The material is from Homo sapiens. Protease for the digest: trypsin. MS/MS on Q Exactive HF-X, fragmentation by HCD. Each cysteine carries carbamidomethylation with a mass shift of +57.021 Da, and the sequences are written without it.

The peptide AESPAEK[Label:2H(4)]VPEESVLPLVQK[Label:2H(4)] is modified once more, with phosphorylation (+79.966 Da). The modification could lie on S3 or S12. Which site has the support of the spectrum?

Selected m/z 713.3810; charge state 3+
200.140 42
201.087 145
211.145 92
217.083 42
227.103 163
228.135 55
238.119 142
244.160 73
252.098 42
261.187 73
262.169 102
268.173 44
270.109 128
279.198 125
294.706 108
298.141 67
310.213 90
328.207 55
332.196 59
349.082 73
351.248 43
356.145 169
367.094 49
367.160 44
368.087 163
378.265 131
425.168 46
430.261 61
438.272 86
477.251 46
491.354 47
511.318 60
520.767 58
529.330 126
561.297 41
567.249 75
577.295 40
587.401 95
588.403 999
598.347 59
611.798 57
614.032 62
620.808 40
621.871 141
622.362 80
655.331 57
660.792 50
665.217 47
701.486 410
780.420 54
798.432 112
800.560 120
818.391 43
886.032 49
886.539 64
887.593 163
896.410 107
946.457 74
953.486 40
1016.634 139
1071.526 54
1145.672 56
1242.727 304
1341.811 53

b3+ at 368.087, y8+ at 887.593 and y11+ at 1242.727 can be matched with the modification on S3, but not with it on S12. So it is S3: AES[Phospho]PAEK[Label:2H(4)]VPEESVLPLVQK[Label:2H(4)].

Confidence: 0.99
Identified fragments: int(VQ-CO) 200.140 | b2+ 201.087 | int(LP) 211.145 | int(ES) 217.083 | int(PE) 227.103 | int(VQ) 228.135 | y2-H2O+ 261.187 | y2-NH3+ 262.169 | b3-H3PO4+ 270.109 | y2+ 279.198 | y5++ 294.706 | int(PAE) 298.141 | int(VLP) 310.213 | y6++ 351.248 | int(PEE) 356.145 | b4-H3PO4+ 367.160 | b3+ 368.087 | y3+ 378.265 | int(PAEK[Label:2H(4)]) 430.261 | int(PLVQ) 438.272 | y4+ 491.354 | int(PAEK[Label:2H(4)]V) 529.330 | b6-H3PO4+ 567.249 | b11-H3PO4++ 577.295 | y5+ 588.403 | b12-H3PO4++ 620.808 | y11++ 621.871 | int(PEESVL) 655.331 | b12-H2O++ 660.792 | b6+ 665.217 | y6+ 701.486 | b8-H3PO4+ 798.432 | y7+ 800.560 | y16++ 886.032 | y16++ isotope 886.539 | y8+ 887.593 | b8+ 896.410 | y9+ 1016.634 | y10+ 1145.672 | y11+ 1242.727 | y12+ 1341.811